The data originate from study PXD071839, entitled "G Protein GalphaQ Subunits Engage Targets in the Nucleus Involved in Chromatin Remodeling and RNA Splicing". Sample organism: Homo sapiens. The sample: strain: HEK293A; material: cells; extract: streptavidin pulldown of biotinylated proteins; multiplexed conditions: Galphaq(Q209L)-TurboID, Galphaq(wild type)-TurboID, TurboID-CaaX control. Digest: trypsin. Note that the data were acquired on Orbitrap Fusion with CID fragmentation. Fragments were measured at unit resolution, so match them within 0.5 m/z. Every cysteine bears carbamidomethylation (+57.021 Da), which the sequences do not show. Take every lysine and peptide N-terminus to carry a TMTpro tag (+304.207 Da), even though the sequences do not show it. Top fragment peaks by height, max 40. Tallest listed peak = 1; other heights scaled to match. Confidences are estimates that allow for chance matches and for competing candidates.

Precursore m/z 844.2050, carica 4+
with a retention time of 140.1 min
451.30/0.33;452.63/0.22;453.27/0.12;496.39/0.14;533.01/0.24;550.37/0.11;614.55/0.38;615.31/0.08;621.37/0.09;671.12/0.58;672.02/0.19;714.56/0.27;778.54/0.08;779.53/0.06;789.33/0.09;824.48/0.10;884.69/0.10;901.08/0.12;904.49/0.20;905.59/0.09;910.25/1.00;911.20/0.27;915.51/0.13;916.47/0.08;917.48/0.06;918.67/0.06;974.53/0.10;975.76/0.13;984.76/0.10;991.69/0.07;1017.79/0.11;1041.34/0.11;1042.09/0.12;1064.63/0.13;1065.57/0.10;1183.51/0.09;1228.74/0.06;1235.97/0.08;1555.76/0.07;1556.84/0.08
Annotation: 451.30: y1 | 550.37: y2 | 621.37: y3 | 904.49: y6 | 991.69: y7 | 496.39: y7++ | 910.25: y16++ | 1017.79: y18++ | 1064.63: b6 | 533.01: b6++ | 614.55: b7++ | 671.12: b8++ | 714.56: b9++ | 1555.76: b10 | 778.54: b10++ | 1041.34: b16++ | 1235.97: b20++ | 901.08: y16-H2O++ | 789.33: y13++ or y5-H2O | 974.53: y7-NH3 or y17++ | 905.59: y6 isotope | 1065.57: b6 isotope | 1556.84: b10 isotope
Candidate: NEQQLFYISQPGSSVVTSLSPGEAVK (highly likely)
Mods: only the fixed ones; Chemical formula: C138[13C]14H243N33[15N]4O48; Monoisotopic mass: 3372.8062 Da; Mass error: -4.5 ppm; Matched intensity: 70%; Cleavages seen: 11 of 25; Observed mass: 3372.791 Da